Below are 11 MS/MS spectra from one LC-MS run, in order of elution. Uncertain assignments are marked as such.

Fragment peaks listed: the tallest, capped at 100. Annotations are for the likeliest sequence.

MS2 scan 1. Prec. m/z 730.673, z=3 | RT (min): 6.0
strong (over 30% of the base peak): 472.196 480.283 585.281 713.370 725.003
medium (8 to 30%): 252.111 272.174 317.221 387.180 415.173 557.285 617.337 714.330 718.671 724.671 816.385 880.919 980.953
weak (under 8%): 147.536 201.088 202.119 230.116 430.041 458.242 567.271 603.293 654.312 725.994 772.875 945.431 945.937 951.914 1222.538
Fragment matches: 725.00 [p-NH3 3+], 724.67 [p-H2O 3+], 980.95 [y18 2+], 816.39 [y15 2+], 272.17 [y2], 880.92 [y16 2+], 945.94 [y17 2+ isotope], 772.88 [y14 2+], 230.12 [b2], 458.24 [y4], 202.12 [a2], 945.43 [y17 2+]
Peptide: QTAEESGESGRVKEEN(+0.98)GEPR
P(correct): 80%
Not ruled out: anything else (confidence 20%)
Neutral mass: 2188.997 Da

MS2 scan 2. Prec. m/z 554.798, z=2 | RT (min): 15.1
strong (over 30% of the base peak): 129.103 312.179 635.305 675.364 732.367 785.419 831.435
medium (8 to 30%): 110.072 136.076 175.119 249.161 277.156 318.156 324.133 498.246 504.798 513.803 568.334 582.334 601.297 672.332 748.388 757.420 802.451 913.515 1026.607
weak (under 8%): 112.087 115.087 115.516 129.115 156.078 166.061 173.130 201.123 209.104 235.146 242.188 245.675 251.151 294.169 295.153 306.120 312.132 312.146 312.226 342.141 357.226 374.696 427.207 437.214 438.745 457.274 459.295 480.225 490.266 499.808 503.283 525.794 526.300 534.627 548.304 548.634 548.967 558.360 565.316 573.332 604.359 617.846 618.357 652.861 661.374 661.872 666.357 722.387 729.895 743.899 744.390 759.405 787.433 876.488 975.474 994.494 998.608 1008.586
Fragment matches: 732.37 [y7], 831.44 [y8], 175.12 [y1], 249.16 [a2], 601.30 [b6-NH3], 136.08 [Y immonium], 277.16 [b2], 994.49 [y9], 129.12 [R immonium], 112.09 [R-NH3 immonium], 490.27 [b5], 357.23 [y3-H2O]
Peptide: LYVGGQDVTR picked at isotope +1
P(correct): 99%
Not ruled out: n/a
Mods: none; Share of listed intensity explained: 20%; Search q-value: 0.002; Neutral mass: 1107.581 Da (M+1 peak); Stretches of unproven order: Q6-T9

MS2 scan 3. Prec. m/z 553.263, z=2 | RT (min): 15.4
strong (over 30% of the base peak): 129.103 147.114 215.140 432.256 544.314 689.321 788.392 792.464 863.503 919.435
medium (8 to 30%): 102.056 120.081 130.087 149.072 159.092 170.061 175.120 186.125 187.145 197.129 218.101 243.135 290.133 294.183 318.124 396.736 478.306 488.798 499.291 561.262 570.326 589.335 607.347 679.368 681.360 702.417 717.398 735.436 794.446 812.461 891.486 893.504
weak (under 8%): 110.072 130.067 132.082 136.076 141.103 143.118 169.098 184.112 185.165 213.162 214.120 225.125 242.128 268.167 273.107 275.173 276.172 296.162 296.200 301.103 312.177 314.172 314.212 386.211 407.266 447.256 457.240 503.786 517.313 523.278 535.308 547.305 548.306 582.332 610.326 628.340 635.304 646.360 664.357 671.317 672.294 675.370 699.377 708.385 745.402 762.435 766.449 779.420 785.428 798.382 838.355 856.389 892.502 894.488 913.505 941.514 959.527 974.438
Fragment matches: 788.39 [y6], 919.44 [y7], 689.32 [y5], 159.09 [W immonium], 290.13 [a2], 318.12 [b2], 175.12 [y1], 102.06 [E immonium], 561.26 [y4], 672.29 [y5-NH3], 671.32 [y5-H2O]
Peptide: WMVQEQER
P(correct): 99%
Not ruled out: n/a
Mods: none; Share of listed intensity explained: 18%; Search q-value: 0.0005; Neutral mass: 1104.511 Da; Cleavage: one end was not made by the enzyme; Stretches of unproven order: E5-E7

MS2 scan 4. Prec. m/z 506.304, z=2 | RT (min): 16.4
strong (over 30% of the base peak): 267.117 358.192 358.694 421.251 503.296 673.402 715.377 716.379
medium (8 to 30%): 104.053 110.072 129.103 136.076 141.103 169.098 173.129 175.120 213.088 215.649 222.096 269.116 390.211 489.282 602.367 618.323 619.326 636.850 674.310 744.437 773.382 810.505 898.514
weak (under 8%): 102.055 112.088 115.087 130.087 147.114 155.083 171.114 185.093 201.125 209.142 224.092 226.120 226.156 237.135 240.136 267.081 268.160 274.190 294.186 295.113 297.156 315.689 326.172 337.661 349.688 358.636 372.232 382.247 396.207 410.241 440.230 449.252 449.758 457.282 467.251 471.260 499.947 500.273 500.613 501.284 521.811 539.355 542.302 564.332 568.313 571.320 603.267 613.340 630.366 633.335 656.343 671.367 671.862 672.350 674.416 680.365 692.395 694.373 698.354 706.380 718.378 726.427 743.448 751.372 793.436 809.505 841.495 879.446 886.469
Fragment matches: 673.40 [y6], 421.25 [y8 2+], 602.37 [y5], 744.44 [y7], 489.28 [y4], 175.12 [y1], 898.51 [y9], 240.14 [int. PAA], 841.50 [y8], 297.16 [int. GPAA], 226.12 [int. GPA], 382.25 [a5], 449.76 [y9 2+], 410.24 [b5], 726.43 [y7-H2O], 171.11 [b2], 112.09 [R-NH3 immonium], 274.19 [y2], 568.31 [int. PAAISQ]
Peptide: IGPAAISQVR
P(correct): 99%
Not ruled out: n/a
Mods: none; Share of listed intensity explained: 23%; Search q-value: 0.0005; Neutral mass: 1010.593 Da; Cleavage: one end was not made by the enzyme; Stretches of unproven order: S7-Q8

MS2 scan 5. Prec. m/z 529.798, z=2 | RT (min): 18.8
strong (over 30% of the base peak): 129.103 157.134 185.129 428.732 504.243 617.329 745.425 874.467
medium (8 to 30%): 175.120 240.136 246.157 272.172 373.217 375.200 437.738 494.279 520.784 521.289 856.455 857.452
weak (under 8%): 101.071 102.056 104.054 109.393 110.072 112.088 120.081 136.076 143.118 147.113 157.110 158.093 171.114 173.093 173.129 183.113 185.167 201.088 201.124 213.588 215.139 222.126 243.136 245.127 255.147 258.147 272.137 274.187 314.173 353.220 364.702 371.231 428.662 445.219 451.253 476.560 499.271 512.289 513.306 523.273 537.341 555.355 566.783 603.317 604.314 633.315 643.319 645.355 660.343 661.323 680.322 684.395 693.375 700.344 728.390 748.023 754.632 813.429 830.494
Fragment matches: 874.47 [y7], 157.13 [a2], 617.33 [y5], 745.43 [y6], 504.24 [y4], 185.13 [b2], 428.73 [y7-H2O 2+], 246.16 [y2], 240.14 [int. EK-H2O], 373.22 [y6 2+], 437.74 [y7 2+], 175.12 [y1], 494.28 [y8 2+], 521.29 [p-NH3 2+], 375.20 [y3], 856.46 [y7-H2O], 102.06 [E immonium], 555.36 [b5], 258.15 [int. EK], 314.17 [b3], 243.14 [int. IE], 537.34 [b5-H2O], 215.14 [int. IE-CO], 371.23 [int. IEK], 201.09 [int. EA], 353.22 [int. IEK-H2O], 364.70 [y6-NH3 2+], 684.40 [b6], 173.09 [int. EA-CO], 158.09 [y1-NH3], 157.11 [y1-H2O], 112.09 [R-NH3 immonium]
Peptide: AIEKLEEAR
P(correct): 99%
Not ruled out: n/a
Mods: none; Share of listed intensity explained: 75%; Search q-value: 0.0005; Neutral mass: 1057.581 Da; Cleavage: one end was not made by the enzyme; Stretches of unproven order: none

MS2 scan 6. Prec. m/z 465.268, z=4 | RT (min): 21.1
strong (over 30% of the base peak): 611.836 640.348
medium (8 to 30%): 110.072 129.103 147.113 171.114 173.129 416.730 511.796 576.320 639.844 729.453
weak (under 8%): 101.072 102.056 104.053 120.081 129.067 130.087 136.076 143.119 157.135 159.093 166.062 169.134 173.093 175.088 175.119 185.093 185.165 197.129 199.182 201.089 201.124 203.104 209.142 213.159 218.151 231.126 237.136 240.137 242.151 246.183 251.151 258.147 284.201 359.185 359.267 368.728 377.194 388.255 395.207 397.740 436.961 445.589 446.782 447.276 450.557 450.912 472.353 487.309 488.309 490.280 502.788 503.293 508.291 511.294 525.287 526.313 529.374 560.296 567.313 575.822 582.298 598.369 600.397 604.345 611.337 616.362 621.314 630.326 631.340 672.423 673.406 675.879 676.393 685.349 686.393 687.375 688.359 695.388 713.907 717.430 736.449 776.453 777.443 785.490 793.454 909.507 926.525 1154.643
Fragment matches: 129.10 [y1-H2O], 147.11 [y1], 110.07 [H immonium], 529.37 [y5], 377.19 [b3-H2O], 359.27 [y3], 130.09 [y1-NH3], 101.07 [Q immonium], 395.21 [b3], 240.14 [b2-H2O], 508.29 [b4], 246.18 [y2], 102.06 [a1], 490.28 [b4-H2O], 685.35 [b13-NH3 2+], 472.35 [y4], 258.15 [b2], 909.51 [y9-NH3], 687.38 [b6-NH3], 926.53 [y9], 1154.64 [y11], 621.31 [b11-NH3 2+], 686.39 [b6-H2O], 675.88 [y13 2+]
Peptide: EKHIPVVEQT(-18.01)DAGLLVK
P(correct): 50%
Not ruled out: EKHIPVVEQTD(-18.01)AGLLVK (confidence 30%); anything else (confidence 20%)
Neutral mass: 1857.043 Da

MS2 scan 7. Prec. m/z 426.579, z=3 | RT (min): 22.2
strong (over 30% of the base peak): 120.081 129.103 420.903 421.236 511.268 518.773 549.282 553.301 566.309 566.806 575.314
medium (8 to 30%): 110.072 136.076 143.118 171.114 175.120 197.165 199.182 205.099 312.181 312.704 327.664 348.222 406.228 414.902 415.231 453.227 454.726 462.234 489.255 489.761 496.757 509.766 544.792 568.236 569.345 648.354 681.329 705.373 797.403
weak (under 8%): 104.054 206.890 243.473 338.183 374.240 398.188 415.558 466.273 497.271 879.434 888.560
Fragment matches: 575.31 [y11 2+], 421.24 [p-NH3 3+ isotope], 566.81 [y11-NH3 2+], 420.90 [p-NH3 3+], 129.10 [y1-H2O], 566.31 [b11 2+], 518.77 [y10 2+], 462.23 [y9 2+], 312.70 [b6 2+], 509.77 [y10-H2O 2+], 453.23 [y9-H2O 2+], 327.66 [y6 2+], 374.24 [y4]
Peptide: KLIPATLELGGK + a calcium ion in place of two protons (+37.947 Da) (site open)
P(correct): 90%
Not ruled out: n/a
Neutral mass: 1276.715 Da

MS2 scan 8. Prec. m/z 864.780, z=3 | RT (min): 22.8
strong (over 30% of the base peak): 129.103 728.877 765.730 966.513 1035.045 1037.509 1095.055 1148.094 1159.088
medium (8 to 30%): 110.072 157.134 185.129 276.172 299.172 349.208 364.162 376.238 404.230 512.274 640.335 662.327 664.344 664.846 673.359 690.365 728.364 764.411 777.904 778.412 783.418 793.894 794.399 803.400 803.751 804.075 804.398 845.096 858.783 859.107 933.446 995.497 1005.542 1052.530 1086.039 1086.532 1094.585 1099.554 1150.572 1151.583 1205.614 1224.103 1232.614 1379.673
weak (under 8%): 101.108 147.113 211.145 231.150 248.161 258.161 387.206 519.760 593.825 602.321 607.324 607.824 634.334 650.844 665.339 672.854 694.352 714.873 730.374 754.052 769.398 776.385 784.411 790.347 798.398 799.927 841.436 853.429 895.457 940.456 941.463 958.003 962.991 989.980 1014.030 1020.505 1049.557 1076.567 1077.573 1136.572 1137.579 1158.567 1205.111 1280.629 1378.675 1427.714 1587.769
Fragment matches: 1037.51 [y8], 129.10 [y1-H2O], 1095.06 [y18 2+], 1159.09 [y20 2+], 728.88 [b13 2+], 1232.61 [y21 2+], 404.23 [b4], 859.11 [p-NH3 3+], 110.07 [H immonium], 778.41 [b14 2+], 673.36 [int. PLLYDA], 664.85 [b12 2+], 299.17 [b6-NH3 2+], 1005.54 [b9], 1086.53 [y18-NH3 2+], 794.40 [y13 2+], 803.40 [y6], 376.24 [a4], 933.45 [y15 2+], 1379.67 [y11], 512.27 [y4], 640.34 [y5], 349.21 [y3], 858.78 [p-H2O 3+], 1150.57 [y20-NH3 2+], 276.17 [b2], 1086.04 [y18-H2O 2+], 1224.10 [y21-NH3 2+], 1077.57 [b10 isotope], 607.82 [b11 2+ isotope], 941.46 [y7 isotope], 1137.58 [y9 isotope], 1136.57 [y9], 1076.57 [b10], 989.98 [y16 2+], 940.46 [y7], 1020.51 [y8-NH3], 607.32 [b11 2+], 248.16 [y2], 147.11 [y1], 1587.77 [y13], 387.21 [b4-NH3], 101.11 [a1], 769.40 [b14-H2O 2+], 895.46 [b16 2+], 258.16 [b2-H2O], 602.32 [int. PLLYD]
Peptide: KFGAPLLYDAHN(+0.98)QVPHYQYTTK
P(correct): 65%
Not ruled out: KFGAPLLYDAHNQ(+0.98)VPHYQYTTK (confidence 25%); anything else (confidence 10%)
Neutral mass: 2591.318 Da

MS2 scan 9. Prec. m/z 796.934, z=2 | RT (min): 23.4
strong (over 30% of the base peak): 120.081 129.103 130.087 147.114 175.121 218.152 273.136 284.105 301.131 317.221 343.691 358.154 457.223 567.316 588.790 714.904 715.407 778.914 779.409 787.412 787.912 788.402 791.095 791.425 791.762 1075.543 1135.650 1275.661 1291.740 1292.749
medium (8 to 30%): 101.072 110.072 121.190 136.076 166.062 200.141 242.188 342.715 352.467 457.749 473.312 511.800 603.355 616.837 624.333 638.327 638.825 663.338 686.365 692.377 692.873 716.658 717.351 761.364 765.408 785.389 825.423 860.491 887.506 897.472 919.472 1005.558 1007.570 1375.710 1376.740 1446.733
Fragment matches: 301.13 [b2], 129.10 [y1-H2O], 1292.75 [y12 isotope], 218.15 [y2], 787.91 [p-NH3 2+], 1291.74 [y12], 147.11 [y1], 715.41 [y13 2+ isotope], 1135.65 [y10], 714.90 [y13 2+], 358.15 [b3], 588.79 [b10 2+], 457.22 [b4], 1275.66 [b11], 130.09 [y1-NH3], 317.22 [y3], 273.14 [a2], 567.32 [b5-H2O], 110.07 [H immonium], 638.83 [b11 2+ isotope], 638.33 [b11 2+], 136.08 [Y immonium], 473.31 [y5], 860.49 [y8-H2O], 200.14 [y2-H2O]
Peptide: YHGVKEYLEGVVAK picked at isotope +1
P(correct): 99%
Not ruled out: n/a
Mods: none; Share of listed intensity explained: 44%; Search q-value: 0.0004; Neutral mass: 1591.853 Da (M+1 peak); Stretches of unproven order: K5-E9

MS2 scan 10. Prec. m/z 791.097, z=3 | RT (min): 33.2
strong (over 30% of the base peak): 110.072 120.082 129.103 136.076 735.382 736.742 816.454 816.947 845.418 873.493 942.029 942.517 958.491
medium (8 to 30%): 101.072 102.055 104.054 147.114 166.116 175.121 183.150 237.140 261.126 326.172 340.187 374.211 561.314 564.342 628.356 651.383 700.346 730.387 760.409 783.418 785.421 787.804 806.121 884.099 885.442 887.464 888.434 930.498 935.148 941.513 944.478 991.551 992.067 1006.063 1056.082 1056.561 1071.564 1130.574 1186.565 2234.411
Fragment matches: 816.95 [y15 2+], 736.74 [y20 3+], 942.03 [y17 2+], 120.08 [F immonium], 873.49 [y16 2+], 136.08 [Y immonium], 110.07 [H immonium], 175.12 [y1], 760.41 [y14 2+], 785.42 [p-NH3 3+], 991.55 [y18 2+], 1056.08 [y19 2+], 261.13 [b2], 102.06 [E immonium], 166.12 [y2 2+]
Peptide: YPEVHIISGLSN(+0.98)VSFGLPERR
P(correct): 70%
Not ruled out: anything else (confidence 30%)
Neutral mass: 2370.269 Da

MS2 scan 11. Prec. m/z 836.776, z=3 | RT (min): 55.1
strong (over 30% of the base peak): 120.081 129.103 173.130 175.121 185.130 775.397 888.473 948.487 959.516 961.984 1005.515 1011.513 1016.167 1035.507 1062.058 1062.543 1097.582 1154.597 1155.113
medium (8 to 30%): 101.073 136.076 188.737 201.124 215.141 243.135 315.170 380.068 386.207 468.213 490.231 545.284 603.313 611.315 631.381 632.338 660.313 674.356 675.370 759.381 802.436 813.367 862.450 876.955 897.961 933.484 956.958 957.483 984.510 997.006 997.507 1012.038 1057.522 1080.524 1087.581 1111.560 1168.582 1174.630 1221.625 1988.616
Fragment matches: 1005.52 [y19 2+], 888.47 [y8], 775.40 [y7], 173.13 [a2], 1154.60 [y22 2+], 1062.06 [y20 2+], 959.52 [y9], 948.49 [y18 2+], 175.12 [y1], 185.13 [int. AL], 1097.58 [y21 2+], 674.36 [y6], 215.14 [int. TL], 897.96 [y17 2+], 997.51 [y19-NH3 2+ isotope], 386.21 [b4], 201.12 [b2], 1087.58 [y10], 315.17 [b3], 1221.63 [b12], 490.23 [y4], 603.31 [y5], 862.45 [y16 2+], 1174.63 [y11], 101.07 [Q immonium], 997.01 [y19-NH3 2+]
Peptide: SLNALNTATLAELSQALTALAEDR + a sodium ion in place of a proton (+21.982 Da) (site open)
P(correct): 90%
Not ruled out: n/a
Neutral mass: 2507.306 Da

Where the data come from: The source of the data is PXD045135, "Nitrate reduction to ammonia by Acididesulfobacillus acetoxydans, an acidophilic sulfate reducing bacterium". Sample from Acididesulfobacillus acetoxydans. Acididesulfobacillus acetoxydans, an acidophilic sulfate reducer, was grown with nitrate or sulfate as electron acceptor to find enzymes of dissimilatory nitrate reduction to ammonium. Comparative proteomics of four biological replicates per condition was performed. Conditions of this sample: strain: DSM 29876; material: cells; medium: anoxic basal medium with glycerol and yeast extract; time: mid-exponential phase; treatment: nitrate as electron acceptor (20 mM nitrate). Proteolysis: trypsin. Data were collected with HCD fragmentation on Orbitrap Exploris 480.